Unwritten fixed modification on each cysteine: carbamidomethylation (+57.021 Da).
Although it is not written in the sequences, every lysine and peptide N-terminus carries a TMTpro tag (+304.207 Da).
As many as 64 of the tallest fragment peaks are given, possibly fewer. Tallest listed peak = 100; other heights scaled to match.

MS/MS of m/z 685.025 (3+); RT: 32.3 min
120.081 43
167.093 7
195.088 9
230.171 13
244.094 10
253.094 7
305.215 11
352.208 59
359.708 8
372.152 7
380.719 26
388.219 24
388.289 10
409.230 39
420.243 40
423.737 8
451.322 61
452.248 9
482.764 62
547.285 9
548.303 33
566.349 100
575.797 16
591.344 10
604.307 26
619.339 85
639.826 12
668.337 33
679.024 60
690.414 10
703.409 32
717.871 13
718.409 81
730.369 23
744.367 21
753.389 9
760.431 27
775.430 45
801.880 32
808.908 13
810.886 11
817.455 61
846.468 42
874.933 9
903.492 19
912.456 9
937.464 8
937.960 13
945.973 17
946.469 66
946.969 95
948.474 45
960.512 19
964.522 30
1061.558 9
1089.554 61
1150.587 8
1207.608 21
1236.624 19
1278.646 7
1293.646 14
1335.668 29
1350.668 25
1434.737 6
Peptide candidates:
1. DQAVGAGGEFGGHDK (0.99)
Chemical formula: C76[13C]14H139N21[15N]4O29 | Calculated monoisotopic mass: 2052.0522 Da | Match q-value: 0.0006 | Organism: Mus musculus | Measured neutral mass: 2052.053 Da | Order taken from the database: none
Fragment ions: 120.081 is imm(F), 167.093 is internal GH-CO, 195.088 is internal GH, 244.094 is internal GGE, 253.094 is internal HD, 305.215 is cleaved tag, 352.208 is y3²⁺, 380.719 is y4²⁺, 409.230 is y5²⁺, 420.243 is b1, 451.322 is y1, 482.764 is y6²⁺, 547.285 is y7²⁺, 548.303 is b2, 566.349 is y2, 575.797 is y8²⁺, 591.344 is a3, 604.307 is y9²⁺, 619.339 is b3, 639.826 is y10²⁺, 668.337 is y11²⁺, 679.024 is precursor-H2O³⁺, 690.414 is a4, 703.409 is y3, 717.871 is y12²⁺, 718.409 is b4, 744.367 is b13²⁺, 753.389 is y13²⁺, 760.431 is y4, 775.430 is b5, 801.880 is b14²⁺, 808.908 is y14-NH3²⁺, 817.455 is y5, 846.468 is b6, 903.492 is b7, 960.512 is b8, 964.522 is y6, 1061.558 is a9, 1089.554 is b9, 1150.587 is y8, 1207.608 is y9, 1236.624 is b10, 1278.646 is y10, 1293.646 is b11, 1335.668 is y11, 1350.668 is b12, 1434.737 is y12

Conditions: Organism of origin: Mus musculus. Sample conditions: extract: streptavidin-enriched biotinylated proteins; fraction: fraction 3. Enzymatic digestion was performed using trypsin. Ions fragmented via HCD.